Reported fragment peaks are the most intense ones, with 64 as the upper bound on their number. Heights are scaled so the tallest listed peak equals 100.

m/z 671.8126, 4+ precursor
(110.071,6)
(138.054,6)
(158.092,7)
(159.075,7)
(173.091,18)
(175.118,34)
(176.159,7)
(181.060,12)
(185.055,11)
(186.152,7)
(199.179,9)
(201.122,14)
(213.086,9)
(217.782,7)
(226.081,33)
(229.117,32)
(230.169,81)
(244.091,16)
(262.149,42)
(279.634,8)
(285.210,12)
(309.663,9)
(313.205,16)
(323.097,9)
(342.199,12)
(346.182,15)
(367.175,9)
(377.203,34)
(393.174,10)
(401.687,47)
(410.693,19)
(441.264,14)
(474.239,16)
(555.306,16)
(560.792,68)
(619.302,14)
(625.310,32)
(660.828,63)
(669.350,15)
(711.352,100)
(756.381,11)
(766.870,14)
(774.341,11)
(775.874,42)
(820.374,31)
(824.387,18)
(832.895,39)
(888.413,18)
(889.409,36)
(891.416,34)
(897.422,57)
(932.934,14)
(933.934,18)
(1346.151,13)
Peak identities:
158.092  y1-NH3
159.075  int. SA
173.091  int. TA
175.118  y1
226.081  int. EN-H2O
230.169  intact tag
244.091  int. EN
262.149  y2
377.203  b1
441.264  b2-CH4SO
555.306  b3-CH4SO
560.792  y8^2+
619.302  b3
625.310  y9^2+
660.828  y10^2+
669.350  b4-CH4SO
711.352  y11^2+
756.381  b5-CH4SO
766.870  y12-H2O^2+
775.874  y12^2+
820.374  b5
824.387  y13-NH3^2+
832.895  y13^2+
888.413  y14-H2O^2+
891.416  b6
897.422  y14^2+
932.934  y15^2+
Candidate peptides:
- [TMT6plex]-M[Oxidation]QNNSAENETAEGEEK[TMT6plex]GESR - 99%
Mods: a TMT 6/10/11-plex tag on the N-terminus, oxidation on M1 and a TMT 6/10/11-plex tag on K16 | Molecular formula: C100[13C]8H176N30[15N]2O45S | Calculated mass: 2683.2397 Da | Precursor error: -6.9 ppm | Matched intensity: 70% | Source protein: Non-muscle caldesmon (Cald1, Q62736) | Protein positions: 131-150 | Protein's organism: Rattus norvegicus | Order not shown by the fragments: Q2-N3, N4-S5, G13-E18

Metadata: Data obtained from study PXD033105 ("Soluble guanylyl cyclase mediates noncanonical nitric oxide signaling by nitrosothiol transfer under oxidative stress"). Organisms in this study: Mus musculus and Rattus norvegicus. The protease here was trypsin. Spectrometer: Q Exactive HF.